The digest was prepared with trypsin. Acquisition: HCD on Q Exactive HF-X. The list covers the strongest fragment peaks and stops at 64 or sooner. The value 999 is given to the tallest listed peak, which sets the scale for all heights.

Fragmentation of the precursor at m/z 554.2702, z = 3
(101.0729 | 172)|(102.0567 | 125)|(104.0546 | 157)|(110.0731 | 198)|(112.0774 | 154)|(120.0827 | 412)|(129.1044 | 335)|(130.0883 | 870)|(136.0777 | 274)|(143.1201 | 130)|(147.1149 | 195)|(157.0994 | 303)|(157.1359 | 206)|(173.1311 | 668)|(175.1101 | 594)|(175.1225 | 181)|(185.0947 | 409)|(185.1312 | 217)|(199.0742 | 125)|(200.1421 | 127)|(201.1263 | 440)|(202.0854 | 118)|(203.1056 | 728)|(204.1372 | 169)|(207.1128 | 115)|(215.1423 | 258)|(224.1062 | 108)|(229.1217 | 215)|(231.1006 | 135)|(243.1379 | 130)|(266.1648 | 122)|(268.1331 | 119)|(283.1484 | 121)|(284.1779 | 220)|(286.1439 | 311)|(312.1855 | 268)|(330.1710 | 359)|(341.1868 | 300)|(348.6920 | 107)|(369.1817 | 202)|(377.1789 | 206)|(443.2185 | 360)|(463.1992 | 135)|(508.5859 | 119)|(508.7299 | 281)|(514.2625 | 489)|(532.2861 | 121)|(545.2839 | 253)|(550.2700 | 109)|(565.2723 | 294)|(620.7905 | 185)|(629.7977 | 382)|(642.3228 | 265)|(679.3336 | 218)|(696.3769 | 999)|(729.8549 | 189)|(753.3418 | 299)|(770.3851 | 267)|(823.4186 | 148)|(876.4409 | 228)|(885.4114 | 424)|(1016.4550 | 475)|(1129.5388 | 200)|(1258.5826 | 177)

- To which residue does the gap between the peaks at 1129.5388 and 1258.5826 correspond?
  Delta = 129.0438; match: glutamate (E) (residue mass 129.0426).

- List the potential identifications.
  #1 TTTVEIMDQQAMHR (secure)

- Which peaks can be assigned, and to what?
  175.12 y1 +R | 312.19 y2 +H | 514.26 y4 +AM | 642.32 y5 +Q | 770.39 y6 +Q | 885.41 y7 +D | 1016.46 y8 +M | 508.73 y8^2 | 1129.54 y9 +I | 565.27 y9^2 | 1258.58 y10 +E | 629.80 y10^2 | 679.33 y11^2 +V | 729.85 y12^2 +T | 203.11 b2 +TT | 377.18 y6-NH3^2 | 620.79 y10-H2O^2 | 185.09 b2-H2O | 286.14 b3-H2O | 175.11 a2 | 173.13 TV-CO internal | 201.13 TV internal | 215.14 EI-CO internal | 229.12 VE internal | 243.14 EI internal | 330.17 TVE internal | 101.07 immonium Q | 102.06 immonium E | 104.05 immonium M | 110.07 immonium H

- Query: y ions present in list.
  y1, y2, y4, y5, y6, y7, y8, y9, y10, y11 and y12.

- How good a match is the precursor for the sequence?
  Since the calculated m/z is 554.2642, the error works out to +10.8 ppm.

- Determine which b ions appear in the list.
  b2.

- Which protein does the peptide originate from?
  Bifunctional protein PyrR (pyrR, A0A1D2KVV7, Brochothrix thermosphacta), residues 2 to 15.